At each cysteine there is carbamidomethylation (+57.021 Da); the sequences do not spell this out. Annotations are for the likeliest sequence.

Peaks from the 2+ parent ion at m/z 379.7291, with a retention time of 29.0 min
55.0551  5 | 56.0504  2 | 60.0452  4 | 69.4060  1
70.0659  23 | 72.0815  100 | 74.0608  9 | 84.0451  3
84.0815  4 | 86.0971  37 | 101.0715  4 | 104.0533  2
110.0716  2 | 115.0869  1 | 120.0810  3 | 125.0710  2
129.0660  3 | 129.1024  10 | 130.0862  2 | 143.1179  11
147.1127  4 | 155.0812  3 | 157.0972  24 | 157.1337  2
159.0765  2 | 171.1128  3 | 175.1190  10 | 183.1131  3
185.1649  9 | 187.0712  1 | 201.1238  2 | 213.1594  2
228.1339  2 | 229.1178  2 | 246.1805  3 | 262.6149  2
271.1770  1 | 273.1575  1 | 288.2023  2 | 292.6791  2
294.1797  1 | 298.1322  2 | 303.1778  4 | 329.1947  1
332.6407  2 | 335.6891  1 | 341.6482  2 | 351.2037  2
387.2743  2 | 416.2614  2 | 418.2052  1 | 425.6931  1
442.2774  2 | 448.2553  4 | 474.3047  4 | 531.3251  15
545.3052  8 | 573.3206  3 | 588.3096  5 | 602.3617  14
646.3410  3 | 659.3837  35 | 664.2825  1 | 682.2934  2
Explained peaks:
y(1) +R 175.1190
y(2) +L 288.2023
y(3) +V 387.2743
y(4) +S 474.3047
y(5) +G 531.3251
y(6) +A 602.3617
y(7) +G 659.3837
b(2) +VG 157.0972
b(3) +A 228.1339
y(2)-NH3 271.1770
y(6)-H2O²⁺ 292.6791
a(2) 129.1024
int. GA-CO 101.0715
int. GA 129.0660
int. VL-CO 185.1649
int. VL 213.1594
imm S 60.0452
imm V 72.0815
imm L/I 86.0971
Match: VGAGSVLR - very strong, 99%
Mods: none; Formula: C32H59N11O10; Bonds covered: 7 of 7; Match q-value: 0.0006; Precursor neutral mass: 757.444 Da

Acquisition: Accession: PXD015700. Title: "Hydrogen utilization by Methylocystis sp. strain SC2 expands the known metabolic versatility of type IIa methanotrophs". The sample material stems from Methylocystis hydrogenophila. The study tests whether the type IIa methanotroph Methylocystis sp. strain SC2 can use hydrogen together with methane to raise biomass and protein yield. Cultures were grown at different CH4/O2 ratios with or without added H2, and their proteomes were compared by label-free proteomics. Enzyme used for proteolysis: trypsin. MS used: Q Exactive.